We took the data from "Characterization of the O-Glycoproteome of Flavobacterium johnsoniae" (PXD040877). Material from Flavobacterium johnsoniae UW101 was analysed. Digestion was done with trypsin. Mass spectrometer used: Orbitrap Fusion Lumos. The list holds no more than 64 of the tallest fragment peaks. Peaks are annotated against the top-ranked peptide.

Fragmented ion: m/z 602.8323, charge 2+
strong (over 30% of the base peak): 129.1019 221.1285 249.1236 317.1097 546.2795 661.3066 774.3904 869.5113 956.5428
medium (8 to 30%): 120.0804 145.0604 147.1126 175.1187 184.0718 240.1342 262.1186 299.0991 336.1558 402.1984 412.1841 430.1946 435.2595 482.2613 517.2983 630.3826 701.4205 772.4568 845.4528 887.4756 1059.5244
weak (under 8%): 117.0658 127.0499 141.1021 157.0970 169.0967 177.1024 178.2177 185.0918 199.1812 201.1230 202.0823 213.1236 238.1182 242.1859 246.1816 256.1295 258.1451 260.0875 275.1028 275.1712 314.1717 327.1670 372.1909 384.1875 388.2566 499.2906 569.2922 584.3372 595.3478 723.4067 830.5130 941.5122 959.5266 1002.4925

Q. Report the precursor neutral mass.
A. 1203.650 Da, obtained as 2 × (m/z − 1.00728).

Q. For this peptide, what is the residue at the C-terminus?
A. Lysine (K)

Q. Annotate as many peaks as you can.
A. {"y1": 147.1126, "y2": 275.1712, "y3": 388.2566, "y4": 517.2983, "y5": 630.3826, "y6": 701.4205, "y7": 772.4568, "y8": 869.5113, "y8++": 435.2595, "y9": 956.5428, "b2": 249.1236, "b3": 336.1558, "y1-H2O": 129.1019, "y2-NH3": 258.1451, "y4-H2O": 499.2906, "a2": 221.1285, "internal PA-CO": 141.1021, "internal SP-CO": 157.0970, "internal PA": 169.0967, "internal SP": 185.0918, "internal SPA-H2O": 238.1182, "internal PAA": 240.1342, "internal SPA": 256.1295, "internal AIE": 314.1717, "internal SPAA": 327.1670, "internal PAAIE": 482.2613, "internal PAAIEL": 595.3478, "imm(F)": 120.0804}

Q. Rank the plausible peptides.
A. TFSPAAIELQK - 0.99